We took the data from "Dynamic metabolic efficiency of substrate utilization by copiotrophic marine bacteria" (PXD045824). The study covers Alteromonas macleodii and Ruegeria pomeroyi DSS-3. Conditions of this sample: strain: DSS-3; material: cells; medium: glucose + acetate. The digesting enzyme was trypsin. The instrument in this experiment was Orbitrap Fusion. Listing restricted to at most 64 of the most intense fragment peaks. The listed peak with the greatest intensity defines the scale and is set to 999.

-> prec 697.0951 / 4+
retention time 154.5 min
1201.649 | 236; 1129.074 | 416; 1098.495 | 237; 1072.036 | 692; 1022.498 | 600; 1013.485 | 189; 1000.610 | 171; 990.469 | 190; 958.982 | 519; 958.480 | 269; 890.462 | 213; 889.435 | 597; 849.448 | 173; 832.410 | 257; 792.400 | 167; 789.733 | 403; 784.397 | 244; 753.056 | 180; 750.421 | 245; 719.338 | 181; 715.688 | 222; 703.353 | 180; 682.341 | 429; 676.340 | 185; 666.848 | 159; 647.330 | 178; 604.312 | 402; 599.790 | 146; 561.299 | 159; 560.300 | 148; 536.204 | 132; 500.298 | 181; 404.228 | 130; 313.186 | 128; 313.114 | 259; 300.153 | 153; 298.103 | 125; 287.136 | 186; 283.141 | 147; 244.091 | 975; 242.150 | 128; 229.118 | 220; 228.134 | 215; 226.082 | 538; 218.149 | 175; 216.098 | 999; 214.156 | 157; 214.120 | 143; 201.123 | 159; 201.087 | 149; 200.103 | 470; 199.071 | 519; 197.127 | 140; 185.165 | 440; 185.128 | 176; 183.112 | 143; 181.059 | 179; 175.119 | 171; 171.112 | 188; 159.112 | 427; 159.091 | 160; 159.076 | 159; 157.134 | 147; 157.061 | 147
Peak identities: 216.098 [a2], 226.082 [b2-H2O], 244.091 [b2], 287.136 [internal SAQ], 300.153 [internal DAL], 313.114 [b3-H2O], 313.186 [internal AQL], 500.298 [y9^2], 560.300 [y5], 666.848 [y12^2], 792.400 [y14^2], 1013.485 [y18-H2O^2], 1022.498 [y18^2], 1072.036 [y19^2], 1201.649 [y11]
What it could be:
  NESAQLVESMLNHMSDALVRGEQVK (90%)
Formula: C115H193N35O41S2
Intensity explained: 33%
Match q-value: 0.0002
Precursor neutral mass: 2784.351 Da
Residues the ladder does not order: N1-E2, S3-L6, E8-L11, N12-H13, S15-D16, A17-R20, G21-K25